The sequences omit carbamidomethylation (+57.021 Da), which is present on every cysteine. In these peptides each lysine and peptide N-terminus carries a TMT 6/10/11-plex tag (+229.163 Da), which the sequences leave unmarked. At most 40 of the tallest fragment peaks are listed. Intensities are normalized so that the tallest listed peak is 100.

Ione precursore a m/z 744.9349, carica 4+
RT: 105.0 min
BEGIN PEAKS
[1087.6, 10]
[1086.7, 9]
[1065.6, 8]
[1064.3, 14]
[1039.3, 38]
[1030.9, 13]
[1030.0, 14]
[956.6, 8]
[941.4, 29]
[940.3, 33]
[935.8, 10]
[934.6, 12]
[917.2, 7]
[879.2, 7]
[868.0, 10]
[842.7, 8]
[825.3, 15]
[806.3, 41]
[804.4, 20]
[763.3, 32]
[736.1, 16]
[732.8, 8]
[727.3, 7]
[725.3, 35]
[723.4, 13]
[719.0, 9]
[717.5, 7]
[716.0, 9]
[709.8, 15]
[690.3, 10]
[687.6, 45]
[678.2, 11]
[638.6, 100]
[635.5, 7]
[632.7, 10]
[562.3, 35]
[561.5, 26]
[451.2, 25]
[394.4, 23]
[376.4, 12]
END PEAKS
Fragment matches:
- 376.4: y1 +K
- 561.5: y3 +GQ
- 690.3: y4 +E
- 804.4: y5 +N
- 940.3: y12++
- 1039.3: y14++ +PT
- 394.4: b3++ +AKE
- 451.2: b4++ +L
- 842.7: b9++
- 562.3: b9+++
- 687.6: b12+++ +NDF
- 725.3: b13+++ +I
- 763.3: b14+++ +N
- 806.3: b15+++ +E
- 825.3: b16+++ +G
- 868.0: b17+++ +Q
- 638.6: b11+++ or y9-H2O++
Possible identities:
1) AKELPTLKDNDFINEGQK (0.99)
PTMs: only the fixed ones
Calculated mass: 2975.7103 Da
Precursor mass error: +0.1 ppm
Bond coverage: 10 of 17
From protein: Phosphatidylinositol 5-phosphate 4-kinase type-2 alpha (PIP4K2A, P48426)
Protein positions: 227-244
Organism: Homo sapiens

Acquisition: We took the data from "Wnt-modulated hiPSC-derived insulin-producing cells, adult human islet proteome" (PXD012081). Material from Homo sapiens was analysed. The sample: run type: fraction series; material: hiPSC-derived pancreatic endocrine cells and adult pancreatic islets (mixed in TMT pool); extract: basic pH reversed-phase peptide fraction. Proteins were digested with trypsin. Fragmentation: CID; instrument: Orbitrap Fusion. Fragments were measured at unit resolution, so match them within 0.5 m/z.